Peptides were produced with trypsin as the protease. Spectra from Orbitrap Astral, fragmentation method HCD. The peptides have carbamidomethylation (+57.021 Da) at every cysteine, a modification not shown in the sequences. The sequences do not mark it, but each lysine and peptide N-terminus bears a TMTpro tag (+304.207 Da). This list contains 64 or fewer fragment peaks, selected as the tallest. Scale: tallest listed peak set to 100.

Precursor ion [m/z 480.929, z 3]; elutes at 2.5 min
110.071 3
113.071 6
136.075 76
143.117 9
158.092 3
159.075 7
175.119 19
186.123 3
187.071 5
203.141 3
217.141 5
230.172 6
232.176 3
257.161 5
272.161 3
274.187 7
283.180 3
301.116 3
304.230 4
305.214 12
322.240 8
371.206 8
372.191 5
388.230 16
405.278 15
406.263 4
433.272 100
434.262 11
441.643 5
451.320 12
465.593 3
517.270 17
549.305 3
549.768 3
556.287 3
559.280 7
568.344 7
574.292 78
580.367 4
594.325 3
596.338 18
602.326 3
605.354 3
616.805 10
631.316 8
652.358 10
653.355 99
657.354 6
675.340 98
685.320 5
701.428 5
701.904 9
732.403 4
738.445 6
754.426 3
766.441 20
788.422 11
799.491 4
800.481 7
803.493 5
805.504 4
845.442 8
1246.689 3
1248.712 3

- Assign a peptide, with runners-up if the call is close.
  QYGITGENVR
Confidence in the match: 99%

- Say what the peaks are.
  - 175.119: y1
- 274.187: y2
- 388.230: y3
- 517.270: y4
- 574.292: y5
- 675.340: y6
- 788.422: y7
- 845.442: y8
- 433.272: b1
- 596.338: b2
- 653.355: b3
- 766.441: b4
- 158.092: y1-NH3
- 257.161: y2-NH3
- 371.206: y3-NH3
- 556.287: y5-H2O
- 405.278: a1
- 568.344: a2
- 738.445: a4
- 159.075: int TG
- 187.071: int GE
- 272.161: int GIT
- 301.116: int GEN
- 136.075: Y immonium
- 305.214: tag ion

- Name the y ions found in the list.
  y1, y2, y3, y4, y5, y6, y7 and y8.